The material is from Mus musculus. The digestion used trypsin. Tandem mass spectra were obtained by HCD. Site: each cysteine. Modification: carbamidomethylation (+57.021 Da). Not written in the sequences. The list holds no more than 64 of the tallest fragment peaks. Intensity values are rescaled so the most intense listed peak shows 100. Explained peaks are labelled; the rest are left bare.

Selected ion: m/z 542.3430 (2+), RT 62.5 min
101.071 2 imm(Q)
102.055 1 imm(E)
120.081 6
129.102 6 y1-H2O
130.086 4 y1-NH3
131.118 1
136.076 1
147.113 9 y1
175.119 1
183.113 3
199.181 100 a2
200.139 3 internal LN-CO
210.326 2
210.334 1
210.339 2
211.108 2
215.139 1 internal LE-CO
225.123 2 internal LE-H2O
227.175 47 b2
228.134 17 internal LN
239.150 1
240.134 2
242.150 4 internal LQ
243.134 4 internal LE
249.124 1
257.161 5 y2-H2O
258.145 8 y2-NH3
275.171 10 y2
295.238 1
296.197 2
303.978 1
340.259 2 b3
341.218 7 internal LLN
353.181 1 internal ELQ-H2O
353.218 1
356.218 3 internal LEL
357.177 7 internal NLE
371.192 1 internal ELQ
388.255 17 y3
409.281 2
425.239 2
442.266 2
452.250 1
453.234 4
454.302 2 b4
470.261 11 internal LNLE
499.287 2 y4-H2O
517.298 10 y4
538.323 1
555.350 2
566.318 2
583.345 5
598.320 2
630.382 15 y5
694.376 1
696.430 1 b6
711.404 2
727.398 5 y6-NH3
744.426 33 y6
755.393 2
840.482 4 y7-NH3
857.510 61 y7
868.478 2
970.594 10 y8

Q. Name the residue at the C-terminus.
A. The residue is lysine (K).

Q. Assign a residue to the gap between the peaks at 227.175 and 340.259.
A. Measured gap 113.084 versus residue mass 113.084: a match to leucine or isoleucine (L/I).

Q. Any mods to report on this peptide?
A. The answer is no.

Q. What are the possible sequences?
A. LLLNLELQK, almost certain, 99%

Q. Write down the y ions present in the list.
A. y1, y2, y3, y4, y5, y6, y7 and y8.

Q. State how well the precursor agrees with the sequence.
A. The theoretical value, m/z 542.3422, yields a relative error of +1.4 ppm.